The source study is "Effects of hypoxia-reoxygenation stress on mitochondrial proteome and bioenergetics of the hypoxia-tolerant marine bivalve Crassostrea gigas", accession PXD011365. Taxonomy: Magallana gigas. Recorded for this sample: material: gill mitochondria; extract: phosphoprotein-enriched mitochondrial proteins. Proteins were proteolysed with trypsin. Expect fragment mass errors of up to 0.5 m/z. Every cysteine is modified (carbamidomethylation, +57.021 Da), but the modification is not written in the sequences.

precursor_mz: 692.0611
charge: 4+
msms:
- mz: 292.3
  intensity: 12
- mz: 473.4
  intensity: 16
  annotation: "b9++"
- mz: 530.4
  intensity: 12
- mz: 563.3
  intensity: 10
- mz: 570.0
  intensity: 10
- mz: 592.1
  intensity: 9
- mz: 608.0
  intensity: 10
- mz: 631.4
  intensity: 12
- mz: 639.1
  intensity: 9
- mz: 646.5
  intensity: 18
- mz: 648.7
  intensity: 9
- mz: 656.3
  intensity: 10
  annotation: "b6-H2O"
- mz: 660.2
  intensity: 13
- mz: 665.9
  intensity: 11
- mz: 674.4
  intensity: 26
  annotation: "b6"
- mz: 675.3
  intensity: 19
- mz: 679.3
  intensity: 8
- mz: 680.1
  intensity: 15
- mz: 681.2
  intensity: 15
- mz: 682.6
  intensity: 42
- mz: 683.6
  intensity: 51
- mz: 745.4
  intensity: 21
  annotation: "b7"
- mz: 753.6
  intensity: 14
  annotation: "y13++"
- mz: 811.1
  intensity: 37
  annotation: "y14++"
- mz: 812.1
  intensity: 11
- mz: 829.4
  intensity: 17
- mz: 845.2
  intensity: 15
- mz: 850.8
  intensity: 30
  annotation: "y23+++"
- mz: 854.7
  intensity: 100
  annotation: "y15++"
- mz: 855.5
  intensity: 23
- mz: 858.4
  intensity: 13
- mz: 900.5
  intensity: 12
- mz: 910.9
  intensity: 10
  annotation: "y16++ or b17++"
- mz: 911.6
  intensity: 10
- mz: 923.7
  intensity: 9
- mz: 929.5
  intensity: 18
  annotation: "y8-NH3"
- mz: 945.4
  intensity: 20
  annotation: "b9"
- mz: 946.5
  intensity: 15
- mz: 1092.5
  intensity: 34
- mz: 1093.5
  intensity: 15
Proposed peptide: TDEEKAAEAISDDVTDEDKAEAEQR
Match confidence: high
Other candidates: none in contention
Mods: none
Formula: C110H177N31O52
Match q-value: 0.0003
Order not shown by the fragments: T1-D2, E3-A6, E8-A9, D13-R25